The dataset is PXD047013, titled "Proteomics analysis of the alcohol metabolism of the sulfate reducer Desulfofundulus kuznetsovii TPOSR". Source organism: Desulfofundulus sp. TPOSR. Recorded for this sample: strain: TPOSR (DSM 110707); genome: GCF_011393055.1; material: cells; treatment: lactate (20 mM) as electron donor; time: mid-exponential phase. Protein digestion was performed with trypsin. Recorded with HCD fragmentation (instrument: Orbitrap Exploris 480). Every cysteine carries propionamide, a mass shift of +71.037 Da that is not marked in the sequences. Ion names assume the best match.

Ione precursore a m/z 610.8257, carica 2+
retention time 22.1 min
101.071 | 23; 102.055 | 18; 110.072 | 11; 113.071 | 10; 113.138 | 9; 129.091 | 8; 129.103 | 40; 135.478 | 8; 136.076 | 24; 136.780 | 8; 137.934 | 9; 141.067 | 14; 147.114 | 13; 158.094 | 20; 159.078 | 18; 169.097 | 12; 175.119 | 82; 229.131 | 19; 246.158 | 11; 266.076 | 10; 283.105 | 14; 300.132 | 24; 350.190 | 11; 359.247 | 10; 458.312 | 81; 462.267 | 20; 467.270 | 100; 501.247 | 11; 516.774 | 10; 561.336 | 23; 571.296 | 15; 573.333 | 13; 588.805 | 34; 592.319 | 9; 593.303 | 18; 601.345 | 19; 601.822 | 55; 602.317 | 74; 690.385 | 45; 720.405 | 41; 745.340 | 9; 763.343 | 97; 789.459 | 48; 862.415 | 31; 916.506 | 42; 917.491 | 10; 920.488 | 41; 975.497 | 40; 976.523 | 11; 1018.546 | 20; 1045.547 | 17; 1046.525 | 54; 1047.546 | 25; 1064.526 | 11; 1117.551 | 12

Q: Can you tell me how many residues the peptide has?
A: 11 residues.

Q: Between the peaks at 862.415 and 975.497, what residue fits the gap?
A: Subtraction gives 113.082, which matches the residue mass of leucine or isoleucine (L/I) (113.084).

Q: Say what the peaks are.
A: y1 (175.12), y2 (246.16), y3 (359.25), y4 (458.31), y5 (573.33), y6 (720.41), y8++ (467.27), b2 (159.08), b5 (501.25), b7 (763.34), b8 (862.42), b9 (975.50), b10 (1046.53), y1-NH3 (158.09), y2-NH3 (229.13), y8-NH3 (916.51), y9-NH3 (1045.55), b2-H2O (141.07), b7-H2O (745.34), a10 (1018.55), parent-H2O++ (601.82), parent-NH3++ (602.32), immonium E (102.06)

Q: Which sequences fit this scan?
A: {"GTEGRFDVLAR": "very strong, 99%"}